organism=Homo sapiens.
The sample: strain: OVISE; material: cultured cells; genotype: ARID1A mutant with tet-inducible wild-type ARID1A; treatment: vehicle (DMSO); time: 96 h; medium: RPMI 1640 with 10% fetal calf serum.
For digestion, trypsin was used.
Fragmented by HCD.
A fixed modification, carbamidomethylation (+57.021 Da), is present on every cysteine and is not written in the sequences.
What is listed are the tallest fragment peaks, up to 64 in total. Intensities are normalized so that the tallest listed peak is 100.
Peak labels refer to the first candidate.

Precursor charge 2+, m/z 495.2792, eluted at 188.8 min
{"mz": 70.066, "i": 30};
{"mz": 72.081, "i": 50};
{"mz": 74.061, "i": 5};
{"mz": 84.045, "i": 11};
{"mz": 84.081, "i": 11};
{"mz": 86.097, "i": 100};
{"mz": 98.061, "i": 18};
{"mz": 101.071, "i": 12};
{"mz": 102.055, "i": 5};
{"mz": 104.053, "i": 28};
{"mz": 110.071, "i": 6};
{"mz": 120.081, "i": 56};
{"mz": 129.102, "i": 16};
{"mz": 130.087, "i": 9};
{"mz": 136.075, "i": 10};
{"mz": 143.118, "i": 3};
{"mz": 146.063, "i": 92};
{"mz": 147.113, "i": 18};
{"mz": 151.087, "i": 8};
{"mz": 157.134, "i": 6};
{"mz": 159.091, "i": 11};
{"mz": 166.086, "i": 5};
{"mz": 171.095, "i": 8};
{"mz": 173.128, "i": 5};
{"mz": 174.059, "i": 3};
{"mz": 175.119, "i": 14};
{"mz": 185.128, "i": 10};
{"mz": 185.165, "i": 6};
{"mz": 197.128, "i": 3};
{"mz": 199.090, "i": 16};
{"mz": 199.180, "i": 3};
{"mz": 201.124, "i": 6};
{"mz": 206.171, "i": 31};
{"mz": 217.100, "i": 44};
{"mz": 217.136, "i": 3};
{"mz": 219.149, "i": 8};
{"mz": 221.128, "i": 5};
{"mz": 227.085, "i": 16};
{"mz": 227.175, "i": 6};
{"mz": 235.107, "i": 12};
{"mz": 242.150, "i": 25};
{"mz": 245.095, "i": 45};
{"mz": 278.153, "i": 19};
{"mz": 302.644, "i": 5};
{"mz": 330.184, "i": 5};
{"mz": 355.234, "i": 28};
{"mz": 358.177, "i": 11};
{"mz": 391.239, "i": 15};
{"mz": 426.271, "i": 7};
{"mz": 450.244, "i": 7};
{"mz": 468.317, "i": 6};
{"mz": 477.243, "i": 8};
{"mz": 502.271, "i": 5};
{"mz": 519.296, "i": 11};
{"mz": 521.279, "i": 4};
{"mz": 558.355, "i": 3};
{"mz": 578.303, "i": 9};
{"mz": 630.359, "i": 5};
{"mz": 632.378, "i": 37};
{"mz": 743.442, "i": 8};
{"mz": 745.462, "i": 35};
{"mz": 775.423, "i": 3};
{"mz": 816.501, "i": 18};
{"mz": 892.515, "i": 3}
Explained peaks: 147.11: y1+ +K | 278.15: y2+ +M | 391.24: y3+ +I | 519.30: y4+ +Q | 632.38: y5+ +L | 745.46: y6+ +I | 816.50: y7+ +A | 174.06: b1+ +(+42.01)-M | 245.10: b2+ +A | 358.18: b3+ +I | 129.10: y1-H2O+ | 130.09: y1-NH3+ | 502.27: y4-NH3+ | 227.09: b2-H2O+ | 146.06: a1+ | 217.10: a2+ | 330.18: a3+ | 157.13: internal AI-CO | 185.13: internal AI | 199.18: internal IL-CO | 227.18: internal IL | 242.15: internal LQ | 355.23: internal ILQ | 426.27: internal AILQ | 468.32: internal ILQI | 84.05: imm Q-NH3 | 84.08: imm K-NH3 | 86.10: imm L/I | 101.07: imm Q | 104.05: imm M
Putative IDs:
#1 (+42.01)-MAILQIMK: very high
Explained intensity: 63%; Bond coverage: 7 of 7; Protein match: Transcription intermediary factor 1-beta (TRIM28, Q13263); Protein's organism: Homo sapiens; Neutral mass: 988.544 Da; Residues the ladder does not order: none